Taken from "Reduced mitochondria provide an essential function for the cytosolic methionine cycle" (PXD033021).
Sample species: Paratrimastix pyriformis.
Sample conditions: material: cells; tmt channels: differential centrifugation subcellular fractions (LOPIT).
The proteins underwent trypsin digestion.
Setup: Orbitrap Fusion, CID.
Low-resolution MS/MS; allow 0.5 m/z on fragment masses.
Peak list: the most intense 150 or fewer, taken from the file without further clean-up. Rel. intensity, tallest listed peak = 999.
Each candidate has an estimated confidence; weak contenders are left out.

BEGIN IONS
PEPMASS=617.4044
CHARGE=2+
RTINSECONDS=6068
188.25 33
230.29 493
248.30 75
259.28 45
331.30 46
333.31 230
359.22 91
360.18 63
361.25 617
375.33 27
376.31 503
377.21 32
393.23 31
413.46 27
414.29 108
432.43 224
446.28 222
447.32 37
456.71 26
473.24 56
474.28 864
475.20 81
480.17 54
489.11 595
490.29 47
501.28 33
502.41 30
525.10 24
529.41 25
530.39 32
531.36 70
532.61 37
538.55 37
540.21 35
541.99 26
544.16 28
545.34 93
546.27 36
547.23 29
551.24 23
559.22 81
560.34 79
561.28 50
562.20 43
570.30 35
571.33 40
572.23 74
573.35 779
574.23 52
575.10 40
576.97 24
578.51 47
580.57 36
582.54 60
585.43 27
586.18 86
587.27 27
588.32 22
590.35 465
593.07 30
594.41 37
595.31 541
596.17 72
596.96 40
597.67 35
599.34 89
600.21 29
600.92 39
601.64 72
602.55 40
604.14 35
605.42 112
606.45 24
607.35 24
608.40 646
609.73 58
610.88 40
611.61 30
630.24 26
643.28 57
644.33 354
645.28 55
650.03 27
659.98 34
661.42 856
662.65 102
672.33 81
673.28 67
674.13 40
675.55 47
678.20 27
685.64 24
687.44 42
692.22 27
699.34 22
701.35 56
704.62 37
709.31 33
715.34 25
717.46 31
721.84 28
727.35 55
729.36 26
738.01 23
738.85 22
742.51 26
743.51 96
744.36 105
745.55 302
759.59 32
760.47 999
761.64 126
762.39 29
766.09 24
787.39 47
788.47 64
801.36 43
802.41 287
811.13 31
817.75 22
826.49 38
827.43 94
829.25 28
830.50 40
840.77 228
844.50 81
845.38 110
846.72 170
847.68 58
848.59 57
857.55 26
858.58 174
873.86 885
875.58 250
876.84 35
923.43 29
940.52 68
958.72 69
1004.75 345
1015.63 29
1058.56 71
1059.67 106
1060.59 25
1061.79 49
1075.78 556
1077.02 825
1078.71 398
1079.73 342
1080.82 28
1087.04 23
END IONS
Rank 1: (tmt)-MIVATLK(tmt)
Estimated probability: 99%
Chemical formula: C51[13C]8H106N10[15N]2O13S; Bond coverage: 6 of 6; Protein: ER lumen protein-retaining receptor (PAPYR_10875, A0ABQ8U4Z8); Location: 259-265; Organism: Paratrimastix pyriformis; Measured neutral mass: 1232.794 Da; Residues whose order the peaks leave open: none
Fragment annotation:
m/z 333.31: a1+
m/z 359.22: y1-NH3+
m/z 361.25: b1+
m/z 376.31: y1+
m/z 377.21: y1+ 13C
m/z 446.28: a2+
m/z 474.28: b2+
m/z 475.20: b2+ 13C
m/z 489.11: y2+
m/z 490.29: y2+ 13C
m/z 545.34: a3+
m/z 573.35: b3+
m/z 574.23: b3+ 13C
m/z 590.35: y3+
m/z 608.40: parent-H2O++
m/z 644.33: b4+
m/z 645.28: b4+ 13C
m/z 661.42: y4+
m/z 742.51: y5-H2O+
m/z 743.51: y5-NH3+
m/z 745.55: b5+
m/z 760.47: y5+
m/z 761.64: y5+ 13C
m/z 858.58: b6+
m/z 873.86: y6+